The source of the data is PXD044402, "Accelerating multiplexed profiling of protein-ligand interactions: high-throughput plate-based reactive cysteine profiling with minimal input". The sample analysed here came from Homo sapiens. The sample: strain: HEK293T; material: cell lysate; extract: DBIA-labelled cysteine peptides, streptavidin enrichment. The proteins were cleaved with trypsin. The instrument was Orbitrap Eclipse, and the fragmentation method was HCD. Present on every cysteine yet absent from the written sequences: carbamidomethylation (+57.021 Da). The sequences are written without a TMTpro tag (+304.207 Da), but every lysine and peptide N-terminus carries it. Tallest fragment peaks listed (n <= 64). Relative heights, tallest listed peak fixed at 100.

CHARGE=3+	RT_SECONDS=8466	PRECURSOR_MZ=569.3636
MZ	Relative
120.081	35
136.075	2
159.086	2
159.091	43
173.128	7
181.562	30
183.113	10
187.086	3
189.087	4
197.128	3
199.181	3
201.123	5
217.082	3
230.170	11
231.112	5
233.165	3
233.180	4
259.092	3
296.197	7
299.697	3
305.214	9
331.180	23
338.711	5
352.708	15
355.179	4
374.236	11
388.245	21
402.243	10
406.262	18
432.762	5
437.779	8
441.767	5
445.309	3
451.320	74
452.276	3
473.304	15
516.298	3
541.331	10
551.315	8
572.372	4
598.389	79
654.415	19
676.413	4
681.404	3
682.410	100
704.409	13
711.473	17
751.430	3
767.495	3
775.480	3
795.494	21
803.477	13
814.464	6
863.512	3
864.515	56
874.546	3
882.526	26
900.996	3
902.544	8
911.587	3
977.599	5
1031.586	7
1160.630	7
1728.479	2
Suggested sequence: TYIISILFK
Assignment confidence: tentative, 50%
Other possibilities: TYLLSLIFK, tentative, 50%
These differ only by I and L, which have the same mass.
Precursor neutral mass: 1705.069 Da
Peak annotations under the best match: {"Imm-F": 120.081, "Imm-Y": 136.075, "internal-IS-CO": 173.128, "internal-IS-H2O": 183.113, "internal-IS": 201.123, "y2++": 299.697, "cleaved tag": 305.214, "b1": 406.262, "y1": 451.320, "a2": 541.331, "b2-H2O": 551.315, "y2": 598.389, "a3": 654.415, "b3": 682.410, "y3": 711.473, "a4": 767.495, "b4": 795.494, "b5-H2O": 864.515, "b5": 882.526, "y5": 911.587, "b6-H2O": 977.599}